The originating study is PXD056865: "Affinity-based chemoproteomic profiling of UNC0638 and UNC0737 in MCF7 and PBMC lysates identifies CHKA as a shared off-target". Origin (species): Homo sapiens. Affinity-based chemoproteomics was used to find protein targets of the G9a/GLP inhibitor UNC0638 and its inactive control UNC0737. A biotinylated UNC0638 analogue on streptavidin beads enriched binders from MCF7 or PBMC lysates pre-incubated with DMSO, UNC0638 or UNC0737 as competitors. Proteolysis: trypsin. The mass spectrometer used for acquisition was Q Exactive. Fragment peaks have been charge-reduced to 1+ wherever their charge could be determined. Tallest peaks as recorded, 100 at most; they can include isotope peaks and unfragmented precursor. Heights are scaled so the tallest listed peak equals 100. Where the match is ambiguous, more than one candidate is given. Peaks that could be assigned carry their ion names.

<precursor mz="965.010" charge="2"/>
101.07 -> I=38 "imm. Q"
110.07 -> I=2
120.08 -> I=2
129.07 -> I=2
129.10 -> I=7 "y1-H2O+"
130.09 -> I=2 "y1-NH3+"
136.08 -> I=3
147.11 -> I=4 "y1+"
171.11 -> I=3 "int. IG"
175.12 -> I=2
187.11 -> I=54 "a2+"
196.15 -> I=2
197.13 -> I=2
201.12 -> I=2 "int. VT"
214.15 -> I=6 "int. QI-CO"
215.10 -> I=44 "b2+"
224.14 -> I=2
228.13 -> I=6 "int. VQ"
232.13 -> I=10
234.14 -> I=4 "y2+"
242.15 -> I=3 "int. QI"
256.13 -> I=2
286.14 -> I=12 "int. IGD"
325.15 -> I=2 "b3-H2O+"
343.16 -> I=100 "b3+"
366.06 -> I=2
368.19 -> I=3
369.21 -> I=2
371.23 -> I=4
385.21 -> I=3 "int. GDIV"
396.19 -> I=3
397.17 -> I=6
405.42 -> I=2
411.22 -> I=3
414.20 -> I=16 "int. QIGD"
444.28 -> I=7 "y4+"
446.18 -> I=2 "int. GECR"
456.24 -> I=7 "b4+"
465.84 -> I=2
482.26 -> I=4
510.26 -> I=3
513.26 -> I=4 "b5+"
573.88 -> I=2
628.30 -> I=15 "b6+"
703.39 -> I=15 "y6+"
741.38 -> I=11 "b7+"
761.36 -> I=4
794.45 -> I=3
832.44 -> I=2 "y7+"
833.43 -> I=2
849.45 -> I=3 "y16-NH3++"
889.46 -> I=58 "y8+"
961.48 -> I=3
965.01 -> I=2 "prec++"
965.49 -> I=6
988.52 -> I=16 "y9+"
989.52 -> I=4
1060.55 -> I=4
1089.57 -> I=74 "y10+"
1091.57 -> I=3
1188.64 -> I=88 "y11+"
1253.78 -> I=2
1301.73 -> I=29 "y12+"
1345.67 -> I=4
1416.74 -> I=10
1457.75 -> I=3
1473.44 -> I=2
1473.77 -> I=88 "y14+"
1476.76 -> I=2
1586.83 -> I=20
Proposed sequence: DVQIGDIVTVGECRPLSK
Match confidence: 0.99
Chemical formula: C82H141N23O28S
Monoisotopic mass: 1928.0037 Da
Source protein: Small ribosomal subunit protein uS17 (RPS11, P62280)
Organism: Homo sapiens